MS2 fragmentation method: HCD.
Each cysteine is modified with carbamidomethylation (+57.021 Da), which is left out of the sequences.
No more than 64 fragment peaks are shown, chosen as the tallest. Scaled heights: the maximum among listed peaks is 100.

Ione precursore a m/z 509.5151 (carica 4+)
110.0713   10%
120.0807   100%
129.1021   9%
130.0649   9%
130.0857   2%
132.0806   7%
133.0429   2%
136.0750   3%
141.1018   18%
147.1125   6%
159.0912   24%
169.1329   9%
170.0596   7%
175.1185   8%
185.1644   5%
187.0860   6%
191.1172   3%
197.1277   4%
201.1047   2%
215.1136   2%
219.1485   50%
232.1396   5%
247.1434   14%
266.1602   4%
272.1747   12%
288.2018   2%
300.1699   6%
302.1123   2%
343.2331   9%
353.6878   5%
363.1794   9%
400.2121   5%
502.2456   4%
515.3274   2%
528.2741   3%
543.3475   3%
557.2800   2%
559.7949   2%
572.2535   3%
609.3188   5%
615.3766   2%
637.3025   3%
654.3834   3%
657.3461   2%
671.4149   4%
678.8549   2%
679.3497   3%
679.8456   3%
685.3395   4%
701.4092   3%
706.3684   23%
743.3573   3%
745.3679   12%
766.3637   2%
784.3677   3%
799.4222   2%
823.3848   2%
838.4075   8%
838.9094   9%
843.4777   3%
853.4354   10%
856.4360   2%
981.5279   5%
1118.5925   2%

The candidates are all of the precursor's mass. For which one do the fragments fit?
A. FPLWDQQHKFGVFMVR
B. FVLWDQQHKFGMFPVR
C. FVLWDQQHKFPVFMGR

The answer is C, FVLWDQQHKFPVFMGR. Number of matched b and y ions: 1 for A, 10 for B and 13 for C.

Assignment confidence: 99%
Matched peaks: 175.1185: y1, 232.1396: y2, 363.1794: y3, 609.3188: y5, 706.3684: y6, 353.6878: y6^2+, 853.4354: y7, 981.5279: y8, 1118.5925: y9, 559.7949: y9^2+, 745.3679: y12^2+, 838.4075: y13^2+, 247.1434: b2, 215.1136: y2-17, 679.3497: y11-17^2+, 219.1485: a2, 169.1329: int. PV-28, 197.1277: int. PV, 266.1602: int. HK, 272.1747: int. LW-28, 300.1699: int. LW, 302.1123: int. WD, 110.0713: immonium H, 120.0807: immonium F, 159.0912: immonium W, 679.8456: y11-17^2+ 13C, 838.9094: y13^2+ 13C